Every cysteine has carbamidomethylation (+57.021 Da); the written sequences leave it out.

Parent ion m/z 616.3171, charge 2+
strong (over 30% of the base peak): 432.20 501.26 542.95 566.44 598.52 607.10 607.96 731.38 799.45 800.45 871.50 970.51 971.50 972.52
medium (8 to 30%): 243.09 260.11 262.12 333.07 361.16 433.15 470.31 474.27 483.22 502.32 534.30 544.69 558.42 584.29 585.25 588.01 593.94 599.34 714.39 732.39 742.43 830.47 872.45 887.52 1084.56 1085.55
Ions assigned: 262.12 (y2), 361.16 (y3), 731.38 (y6), 830.47 (y7), 887.52 (y8), 501.26 (b6), 742.43 (b8), 871.50 (b9), 970.51 (b10), 1084.56 (b11), 542.95 (b11^2+), 971.50 (y9-NH3), 483.22 (b6-H2O), 714.39 (y6-NH3 or a8), 607.10 (precursor-H2O^2+), 502.32 (b6 M+1), 732.39 (y6 M+1), 872.45 (b9 M+1), 972.52 (y9-NH3 M+1)
Best candidate: AGDTGVKLEVNE
Probability: 99%
Formula: C51H86N14O21 | Precursor mass error: +8.5 ppm | Explained intensity: 53% | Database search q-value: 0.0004 | Cleavage: one end was not made by the enzyme

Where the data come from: Mass spectrometer Orbitrap Fusion ETD, fragmentation CID. MS2 resolution: low (0.5 m/z tolerance). Material: synthetic peptides.